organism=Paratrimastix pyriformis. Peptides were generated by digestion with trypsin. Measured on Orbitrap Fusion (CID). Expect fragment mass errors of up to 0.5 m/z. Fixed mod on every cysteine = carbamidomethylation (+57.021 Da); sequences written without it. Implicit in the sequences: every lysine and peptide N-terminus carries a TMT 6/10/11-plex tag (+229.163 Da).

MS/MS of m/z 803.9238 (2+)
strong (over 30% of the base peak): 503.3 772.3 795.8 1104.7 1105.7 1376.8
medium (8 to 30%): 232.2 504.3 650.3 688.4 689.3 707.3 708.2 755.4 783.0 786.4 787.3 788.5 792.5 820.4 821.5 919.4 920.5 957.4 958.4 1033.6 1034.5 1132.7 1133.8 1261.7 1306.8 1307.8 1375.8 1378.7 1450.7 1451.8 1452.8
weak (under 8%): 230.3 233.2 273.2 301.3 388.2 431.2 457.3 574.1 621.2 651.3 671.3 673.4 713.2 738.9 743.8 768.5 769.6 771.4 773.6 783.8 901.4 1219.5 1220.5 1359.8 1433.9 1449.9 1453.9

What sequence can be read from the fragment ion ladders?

The precursor, m/z 803.9238 with charge state 2+, has neutral mass 1605.833 Da.

Here is the y series, read from the C-terminus and starting from water plus a proton (19.018):
y2 232.2: +213.2 = a gap, perhaps G + R, or N + V
y? 574.1: +341.9 = a gap, perhaps R + W
y? 688.4: +114.3 = N
y? 787.3: +98.9 = V
y? 957.4: +170.1 = a gap, perhaps A + V, or G + L/I
y? 1104.7: +147.3 = F
y? 1219.5: +114.8 = D
y? 1306.8: +87.3 = S
Interval from the last y ion to the full peptide (MH+): 300.0 = A with the terminal +229.16

b series, N-terminal residue first, counted from a proton (1.007):
b1 301.3: +300.3 = A with the terminal +229.16
b2 388.2: +86.9 = S
b3 503.3: +115.1 = D
b4 650.3: +147.0 = F
b5 707.3: +57.0 = G
b6 820.4: +113.1 = L/I
b7 919.4: +99.0 = V
b8 1033.6: +114.2 = N
b9 1132.7: +99.1 = V
b11 1375.8: +243.1 = a gap, perhaps D + Q, or E + N, or G + W, or R + S
Between the last b ion and the whole peptide (MH+ - H2O): 213.0 = a gap, perhaps G + R, or N + V

So far the sequence reads ASDFGLVNV[gap 243.1][gap 213.2], with masses in place of the unread parts. Any L could be I.

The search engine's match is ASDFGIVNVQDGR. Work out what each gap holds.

243.1 = QD (calculated 243.086)
213.2 = GR (calculated 213.123)
The whole peptide comes to 1605.831 Da, against 1605.833 measured.

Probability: 99%
Peak assignments:
m/z 232.2: y2
m/z 574.1: y5
m/z 688.4: y6
m/z 787.3: y7
m/z 957.4: y9
m/z 1104.7: y10
m/z 1219.5: y11
m/z 1306.8: y12
m/z 301.3: b1
m/z 388.2: b2
m/z 503.3: b3
m/z 650.3: b4
m/z 707.3: b5
m/z 820.4: b6
m/z 919.4: b7
m/z 1033.6: b8
m/z 1132.7: b9
m/z 1375.8: b11
m/z 457.3: y4-H2O
m/z 671.3: y6-NH3
m/z 901.4: b7-H2O
m/z 273.2: a1
m/z 792.5: a6
m/z 795.8: precursor-NH3^2+
m/z 504.3: b3 isotope
m/z 651.3: b4 isotope